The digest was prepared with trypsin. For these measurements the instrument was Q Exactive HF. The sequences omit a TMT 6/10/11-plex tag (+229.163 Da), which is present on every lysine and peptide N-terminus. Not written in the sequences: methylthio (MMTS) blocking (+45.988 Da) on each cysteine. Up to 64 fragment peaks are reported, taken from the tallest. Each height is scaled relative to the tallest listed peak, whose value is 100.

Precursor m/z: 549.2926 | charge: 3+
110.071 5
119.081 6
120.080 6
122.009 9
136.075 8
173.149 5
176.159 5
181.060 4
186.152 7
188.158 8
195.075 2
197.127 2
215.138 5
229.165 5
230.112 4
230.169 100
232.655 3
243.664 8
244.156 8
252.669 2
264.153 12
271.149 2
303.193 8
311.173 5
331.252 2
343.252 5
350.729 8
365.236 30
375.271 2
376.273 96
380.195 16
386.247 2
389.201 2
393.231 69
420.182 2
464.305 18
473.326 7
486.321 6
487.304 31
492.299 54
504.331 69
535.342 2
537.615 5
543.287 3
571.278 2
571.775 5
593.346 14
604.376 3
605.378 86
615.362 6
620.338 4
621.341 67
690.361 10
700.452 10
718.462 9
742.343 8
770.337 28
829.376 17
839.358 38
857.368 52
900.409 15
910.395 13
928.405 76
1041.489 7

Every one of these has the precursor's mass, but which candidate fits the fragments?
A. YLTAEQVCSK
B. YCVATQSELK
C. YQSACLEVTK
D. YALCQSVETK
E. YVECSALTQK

Selected: E, YVECSALTQK. How many b and y ions does each candidate match? 2 for A, 2 for B, 2 for C, 2 for D and 13 for E.

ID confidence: 99%
Fragment ions:
  230.169 whole tag
  376.273 y1
  605.378 y3
  928.405 b6
  393.231 b1
  504.331 y2
  621.341 b3
  492.299 b2
  857.368 b5
  839.358 b5-H2O
  487.304 y2-NH3
  365.236 a1
  770.337 b4
  464.305 a2
  829.376 a5
  900.409 a6
  593.346 a3
  910.395 b6-H2O
  700.452 y4-H2O
  718.462 y4
  136.075 imm(Y)
  244.156 y2-NH3++
  303.193 y3++
  350.729 y4-H2O++
  742.343 a4
  1041.489 b7
  486.321 y2-H2O
  215.138 int(LT)
  230.112 int(TQ)
  543.287 prec-H2O+++
  386.247 y5-H2O++
  197.127 int(LT-H2O)
  252.669 y2++